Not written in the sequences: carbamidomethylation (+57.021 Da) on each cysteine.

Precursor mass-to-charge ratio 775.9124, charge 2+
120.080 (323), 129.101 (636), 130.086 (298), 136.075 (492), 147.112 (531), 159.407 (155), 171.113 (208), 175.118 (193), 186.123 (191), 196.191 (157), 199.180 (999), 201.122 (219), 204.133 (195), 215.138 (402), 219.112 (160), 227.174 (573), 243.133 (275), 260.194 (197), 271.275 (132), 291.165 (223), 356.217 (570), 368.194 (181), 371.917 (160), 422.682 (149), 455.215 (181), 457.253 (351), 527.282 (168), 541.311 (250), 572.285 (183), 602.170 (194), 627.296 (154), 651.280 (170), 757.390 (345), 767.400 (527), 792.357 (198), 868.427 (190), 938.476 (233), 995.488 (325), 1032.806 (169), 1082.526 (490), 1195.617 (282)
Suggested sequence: IIELSGGNPEHISGK
Estimated confidence: 0.99
Alternatives: none found
Mods: none
Formula: C67H111N19O23
Mass error: +0.1 ppm
Explained intensity: 60%
Observed mass: 1549.810 Da
Peak identities: 199.180 a2+ | 129.101 y1-H2O+ | 227.174 b2+ | 356.217 b3+ | 147.112 y1+ | 767.400 y7+ | 1082.526 y11+ | 215.138 internal IE-CO | 995.488 y10+ | 130.086 y1-NH3+ | 1195.617 y12+ | 243.133 internal IE | 541.311 y5+ | 938.476 y9+ | 291.165 y3+ | 201.122 internal LS | 204.133 y2+ | 186.123 y2-H2O+

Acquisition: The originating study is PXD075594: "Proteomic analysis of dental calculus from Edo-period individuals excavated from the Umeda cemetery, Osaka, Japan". Sample details: organism: Homo sapiens; material: dental calculus (archaeological). Digestion enzyme: trypsin. Acquired on Q Exactive Plus with HCD.